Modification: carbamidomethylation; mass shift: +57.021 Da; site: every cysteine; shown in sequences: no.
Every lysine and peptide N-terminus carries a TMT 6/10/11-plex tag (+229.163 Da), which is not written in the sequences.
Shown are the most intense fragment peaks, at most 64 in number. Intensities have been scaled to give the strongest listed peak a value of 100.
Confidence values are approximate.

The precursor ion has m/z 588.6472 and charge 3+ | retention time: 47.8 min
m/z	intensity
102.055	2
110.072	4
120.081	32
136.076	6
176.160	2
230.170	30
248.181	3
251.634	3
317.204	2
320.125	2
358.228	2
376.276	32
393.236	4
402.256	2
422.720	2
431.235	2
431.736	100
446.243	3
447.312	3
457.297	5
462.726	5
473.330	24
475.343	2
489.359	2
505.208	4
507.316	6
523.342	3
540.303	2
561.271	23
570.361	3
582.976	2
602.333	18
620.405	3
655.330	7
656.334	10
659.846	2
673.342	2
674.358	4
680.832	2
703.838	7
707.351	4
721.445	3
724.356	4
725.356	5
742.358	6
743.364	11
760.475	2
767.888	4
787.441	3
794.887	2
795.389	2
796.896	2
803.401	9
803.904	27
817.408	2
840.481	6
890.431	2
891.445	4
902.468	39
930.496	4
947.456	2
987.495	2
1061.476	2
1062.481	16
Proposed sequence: SEDILDYGPFK with a sodium ion in place of a proton (+21.982 Da) (unlocalised)
Est. probability: 90%
Neutral mass: 1762.920 Da
Fragment matches:
- 376.276: y1
- 523.342: y2
- 620.405: y3
- 840.481: y5
- 602.333: y8^2+
- 659.846: y9^2+
- 724.356: y10^2+
- 317.204: b1
- 446.243: b2
- 561.271: b3
- 674.358: b4
- 787.441: b5
- 656.334: b4-H2O
- 582.976: precursor-NH3^3+
- 102.055: imm. E
- 120.081: imm. F
- 136.076: imm. Y
- 230.170: tag ion

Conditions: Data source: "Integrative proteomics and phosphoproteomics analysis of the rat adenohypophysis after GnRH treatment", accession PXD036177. The sample derives from Rattus norvegicus. Conditions of this sample: material: adenohypophysis; multiplexed conditions: negative control and GnRH (gonadorelin) treated. Proteolysis: trypsin. Instrument: Q Exactive HF; fragmentation: HCD.